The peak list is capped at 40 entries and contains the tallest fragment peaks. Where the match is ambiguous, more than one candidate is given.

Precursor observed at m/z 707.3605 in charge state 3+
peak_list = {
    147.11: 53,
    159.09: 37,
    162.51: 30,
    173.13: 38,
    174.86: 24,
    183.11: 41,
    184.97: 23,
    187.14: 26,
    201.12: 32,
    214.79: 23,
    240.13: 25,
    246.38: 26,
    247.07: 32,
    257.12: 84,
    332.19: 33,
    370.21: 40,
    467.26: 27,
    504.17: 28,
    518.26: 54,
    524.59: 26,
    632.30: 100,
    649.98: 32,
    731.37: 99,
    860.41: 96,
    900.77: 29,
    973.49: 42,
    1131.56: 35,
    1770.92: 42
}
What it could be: {"AANLIMDFLSALEVNGENAK": "99%"}
Modified residues: none; Formula: C92H150N24O31S; Mass error: -1.1 ppm; Bonds covered: 10 of 19; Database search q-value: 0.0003; Source protein: Abhydrolase domain-containing protein 6 (ABHD6, E6ZGE8); Protein positions: 215-234; Species: Dicentrarchus labrax
Peak assignments: 147.11 = y1 | 201.12 = y2-17 | 247.07 = int. MD | 257.12 = b3 | 332.19 = y3 | 370.21 = b4 | 518.26 = y5 | 632.30 = y6 | 731.37 = y7 | 860.41 = y8 | 973.49 = y9 | 1131.56 = y11

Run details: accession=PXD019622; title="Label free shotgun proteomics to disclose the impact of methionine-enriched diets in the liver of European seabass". In terms of species, the sample is from Dicentrarchus labrax. Sample details: material: liver; time: 85 days of feeding. Digestion enzyme: trypsin. Acquired on Q Exactive.